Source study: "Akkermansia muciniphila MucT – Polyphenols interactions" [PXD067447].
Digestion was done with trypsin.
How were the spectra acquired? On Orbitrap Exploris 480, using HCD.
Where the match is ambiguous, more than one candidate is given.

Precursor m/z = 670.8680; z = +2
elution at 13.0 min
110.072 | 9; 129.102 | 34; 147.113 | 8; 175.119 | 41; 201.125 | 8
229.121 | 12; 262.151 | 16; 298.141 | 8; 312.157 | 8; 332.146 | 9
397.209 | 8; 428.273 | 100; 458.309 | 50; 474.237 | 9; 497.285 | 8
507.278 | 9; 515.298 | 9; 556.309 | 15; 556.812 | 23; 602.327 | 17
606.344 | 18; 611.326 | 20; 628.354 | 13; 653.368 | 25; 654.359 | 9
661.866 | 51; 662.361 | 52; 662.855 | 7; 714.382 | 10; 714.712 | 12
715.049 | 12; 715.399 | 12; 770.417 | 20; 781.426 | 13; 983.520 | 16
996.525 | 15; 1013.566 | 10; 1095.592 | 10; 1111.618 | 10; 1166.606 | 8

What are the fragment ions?
  175.119 y1
  628.354 y5
  1013.566 y9
  507.278 y9++
  556.812 y10++
  606.344 y11++
  229.121 b2
  1095.592 b10
  1166.606 b11
  611.326 y5-NH3
  781.426 y7-NH3
  996.525 y9-NH3
  397.209 b4-H2O
  201.125 a2
  661.866 precursor-H2O++
  662.361 precursor-NH3++

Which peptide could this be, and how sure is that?
- EVVSQGLPERAR (prob. 99%)

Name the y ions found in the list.
y1, y5, y9, y10 and y11.

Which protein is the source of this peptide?
Acetylornithine and succinylornithine aminotransferase (Amuc_0872, B2UQH0), residues 310 to 321.

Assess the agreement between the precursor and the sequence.
theoretical_mz=670.8677; error=+0.5 ppm.